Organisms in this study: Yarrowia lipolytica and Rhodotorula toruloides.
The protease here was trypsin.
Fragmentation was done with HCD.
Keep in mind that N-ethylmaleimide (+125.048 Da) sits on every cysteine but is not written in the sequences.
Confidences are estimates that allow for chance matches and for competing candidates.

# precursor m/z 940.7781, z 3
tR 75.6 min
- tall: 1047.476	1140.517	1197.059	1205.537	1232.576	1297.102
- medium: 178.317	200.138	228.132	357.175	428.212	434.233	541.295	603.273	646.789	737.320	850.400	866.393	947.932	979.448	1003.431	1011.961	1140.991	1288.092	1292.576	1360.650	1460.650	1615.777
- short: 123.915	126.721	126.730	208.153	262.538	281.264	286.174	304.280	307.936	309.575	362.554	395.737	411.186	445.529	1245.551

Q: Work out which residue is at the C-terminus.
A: The residue is arginine (R).

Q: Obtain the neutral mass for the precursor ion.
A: It is 2819.312 Da, since (m/z − 1.00728) × 3 gives that value.

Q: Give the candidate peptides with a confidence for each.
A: NLEALWAQYRDPASPEEIGMDGTTR
ID confidence: 0.99
Other possibilities: none close

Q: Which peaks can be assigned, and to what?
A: 200.138 a2; 228.132 b2; 357.175 b3; 411.186 b4-NH3; 428.212 b4; 434.233 y4; 541.295 b5; 603.273 y11^2; 646.789 y12^2; 737.320 y7; 850.400 y8; 866.393 y16^2; 947.932 y17^2; 979.448 y9; 1003.431 y18-NH3^2; 1011.961 y18^2; 1047.476 y19^2; 1140.517 y20^2; 1197.059 y21^2; 1205.537 y11; 1232.576 y22^2; 1288.092 y23-H2O^2; 1292.576 y12; 1297.102 y23^2; 1360.650 b11; 1460.650 y14; 1615.777 b14

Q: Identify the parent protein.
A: Defective in cullin neddylation protein (FGENESH: predicted gene_13.166, A0A0K3CPU2, Rhodotorula toruloides), residues 86 to 110; it is shared, with other genes numbering 1.

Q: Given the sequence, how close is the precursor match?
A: Taking 940.7801 as the calculated m/z, the error equals -2.1 ppm.

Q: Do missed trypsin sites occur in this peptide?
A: Missed after R10; count 1.